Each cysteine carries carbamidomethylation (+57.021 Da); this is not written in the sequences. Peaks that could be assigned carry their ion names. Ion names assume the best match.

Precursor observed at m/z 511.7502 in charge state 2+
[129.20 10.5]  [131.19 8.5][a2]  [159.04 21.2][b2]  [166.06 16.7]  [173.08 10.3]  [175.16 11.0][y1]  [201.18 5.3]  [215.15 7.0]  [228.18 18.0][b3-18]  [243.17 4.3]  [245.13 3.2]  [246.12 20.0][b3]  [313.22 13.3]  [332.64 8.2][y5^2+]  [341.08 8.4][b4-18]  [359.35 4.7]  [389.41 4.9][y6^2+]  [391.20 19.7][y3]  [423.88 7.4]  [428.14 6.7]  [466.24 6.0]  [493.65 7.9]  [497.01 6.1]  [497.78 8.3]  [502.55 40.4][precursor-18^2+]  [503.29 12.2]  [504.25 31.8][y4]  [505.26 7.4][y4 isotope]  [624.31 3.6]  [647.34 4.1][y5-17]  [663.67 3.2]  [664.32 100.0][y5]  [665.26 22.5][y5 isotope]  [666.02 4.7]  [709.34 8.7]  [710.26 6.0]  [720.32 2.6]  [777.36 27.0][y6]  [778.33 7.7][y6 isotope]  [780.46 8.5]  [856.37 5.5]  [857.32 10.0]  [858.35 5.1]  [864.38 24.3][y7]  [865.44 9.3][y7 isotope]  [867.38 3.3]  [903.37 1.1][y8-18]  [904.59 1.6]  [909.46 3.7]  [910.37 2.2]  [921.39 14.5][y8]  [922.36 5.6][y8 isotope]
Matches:
1) TGSICISER [99%]
Modifications: only the fixed ones
Molecular formula: C40H71N13O16S
Monoisotopic mass: 1021.4862 Da
Precursor error: -0.4 ppm
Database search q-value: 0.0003

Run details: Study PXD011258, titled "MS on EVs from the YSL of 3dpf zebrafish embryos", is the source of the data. The sample material stems from Danio rerio. Recorded for this sample: material: extracellular vesicles. The digesting enzyme was trypsin. Instrument and fragmentation method: LTQ Orbitrap, HCD. Fragment m/z values are accurate only to about 0.5.